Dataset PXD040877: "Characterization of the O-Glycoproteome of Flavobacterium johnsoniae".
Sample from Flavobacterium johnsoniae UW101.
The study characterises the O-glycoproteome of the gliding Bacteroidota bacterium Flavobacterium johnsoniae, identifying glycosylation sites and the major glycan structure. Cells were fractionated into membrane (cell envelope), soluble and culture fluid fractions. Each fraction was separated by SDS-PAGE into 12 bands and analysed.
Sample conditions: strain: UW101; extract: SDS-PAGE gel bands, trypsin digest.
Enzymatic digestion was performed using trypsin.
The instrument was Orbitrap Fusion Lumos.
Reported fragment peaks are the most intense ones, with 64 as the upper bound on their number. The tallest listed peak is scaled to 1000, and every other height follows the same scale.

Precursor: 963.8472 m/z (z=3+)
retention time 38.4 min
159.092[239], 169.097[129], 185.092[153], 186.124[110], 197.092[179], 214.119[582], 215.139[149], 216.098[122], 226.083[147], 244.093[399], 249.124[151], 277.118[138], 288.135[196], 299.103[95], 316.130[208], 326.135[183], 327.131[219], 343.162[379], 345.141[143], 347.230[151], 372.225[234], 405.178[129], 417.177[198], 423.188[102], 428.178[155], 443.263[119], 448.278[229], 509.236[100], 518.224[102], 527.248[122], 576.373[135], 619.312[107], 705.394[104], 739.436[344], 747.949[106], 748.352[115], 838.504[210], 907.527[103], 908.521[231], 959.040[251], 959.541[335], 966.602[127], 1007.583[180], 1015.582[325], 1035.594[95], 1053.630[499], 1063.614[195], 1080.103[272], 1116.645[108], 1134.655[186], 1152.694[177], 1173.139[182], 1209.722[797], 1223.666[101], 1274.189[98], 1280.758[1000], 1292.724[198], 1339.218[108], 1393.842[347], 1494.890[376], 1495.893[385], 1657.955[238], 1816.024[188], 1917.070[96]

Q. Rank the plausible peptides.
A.
#1 VNETTWELTGTYTIAGVSKVYKTTVK	very strong, 99%

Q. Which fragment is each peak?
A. Imm-W = 159.092, a2 = 186.124, b2-NH3 = 197.092, b2 = 214.119, int(LT) = 215.139, int(NE-CO) = 216.098, int(NE-H2O) = 226.083, int(NE) = 244.093, int(TW) = 288.135, int(WE) = 316.130, b3-NH3 = 326.135, int(NET-H2O) = 327.131, b3 = 343.162, int(NET) = 345.141, y3 = 347.230, int(GVSK) = 372.225, int(TWE) = 417.177, int(TGTY) = 423.188, y4 = 448.278, int(ETTW) = 518.224, b5-H2O = 527.248, y5 = 576.373, y6 = 739.436, y14^2 = 747.949, y7 = 838.504, y17^2 = 908.521, y18^2 = 959.040, y18^2+i = 959.541, y8 = 966.602, y19^2 = 1015.582, y9 = 1053.630, y20^2 = 1080.103, y10 = 1152.694, y21^2 = 1173.139, y11 = 1209.722, y22^2 = 1223.666, y23^2 = 1274.189, y12 = 1280.758, y13 = 1393.842, y14 = 1494.890, y14+i = 1495.893, y15 = 1657.955, y17 = 1816.024, y18 = 1917.070

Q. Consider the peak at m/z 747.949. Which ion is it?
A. m/z 747.949 is due to y14^2, that is, the last 14 residues (TIAGVSKVYKTTVK), charge 2+.

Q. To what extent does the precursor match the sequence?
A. The error is +0.9 ppm relative to the theoretical m/z of 963.8463.

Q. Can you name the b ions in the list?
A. b2 and b3.